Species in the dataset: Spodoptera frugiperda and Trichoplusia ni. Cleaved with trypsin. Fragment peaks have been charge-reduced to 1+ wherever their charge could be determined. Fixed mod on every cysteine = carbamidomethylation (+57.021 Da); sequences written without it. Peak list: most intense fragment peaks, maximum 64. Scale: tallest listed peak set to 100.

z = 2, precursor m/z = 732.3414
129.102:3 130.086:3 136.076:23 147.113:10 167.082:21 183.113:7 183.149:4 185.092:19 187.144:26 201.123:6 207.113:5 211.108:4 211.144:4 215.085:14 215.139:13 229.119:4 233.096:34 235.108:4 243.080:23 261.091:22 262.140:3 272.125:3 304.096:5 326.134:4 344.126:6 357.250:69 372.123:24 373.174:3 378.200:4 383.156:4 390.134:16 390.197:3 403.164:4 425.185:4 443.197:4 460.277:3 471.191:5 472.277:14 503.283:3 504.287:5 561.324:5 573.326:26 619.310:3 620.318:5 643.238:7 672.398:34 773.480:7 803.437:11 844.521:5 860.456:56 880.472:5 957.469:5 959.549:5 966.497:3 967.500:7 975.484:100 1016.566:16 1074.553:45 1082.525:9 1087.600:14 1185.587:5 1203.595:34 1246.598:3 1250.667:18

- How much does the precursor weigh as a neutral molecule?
  Computed: 1462.668 Da. Method: (m/z − 1.00728) × 2.

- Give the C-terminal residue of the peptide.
  Residue: lysine (K).

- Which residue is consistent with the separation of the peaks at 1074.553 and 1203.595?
  Observed 129.042, residue mass 129.043, matched to glutamate (E).

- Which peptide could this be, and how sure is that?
  EMEVDGMVTDPLK - 99%

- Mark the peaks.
  147.113 is y_1 +K, 357.250 is y_3 +PL, 472.277 is y_4 +D, 573.326 is y_5 +T, 672.398 is y_6 +V, 803.437 is y_7 +M, 860.456 is y_8 +G, 975.484 is y_9 +D, 1074.553 is y_10 +V, 1203.595 is y_11 +E, 261.091 is b_2 +EM, 390.134 is b_3 +E, 129.102 is y_1-H2O, 130.086 is y_1-NH3, 957.469 is y_9-H2O, 1185.587 is y_11-H2O, 243.080 is b_2-H2O, 372.123 is b_3-H2O, 471.191 is b_4-H2O, 643.238 is b_6-H2O, 233.096 is a_2, 183.113 is VT-H2O internal, 183.149 is PL-CO internal, 201.123 is VT internal, 211.108 is EV-H2O internal, 211.144 is PL internal, 229.119 is EV internal, 272.125 is VDG internal, 304.096 is DGM internal, 403.164 is VDGM internal

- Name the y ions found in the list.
  y1, y3, y4, y5, y6, y7, y8, y9, y10 and y11.

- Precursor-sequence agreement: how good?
  Expected m/z 732.3415; deviation -0.1 ppm.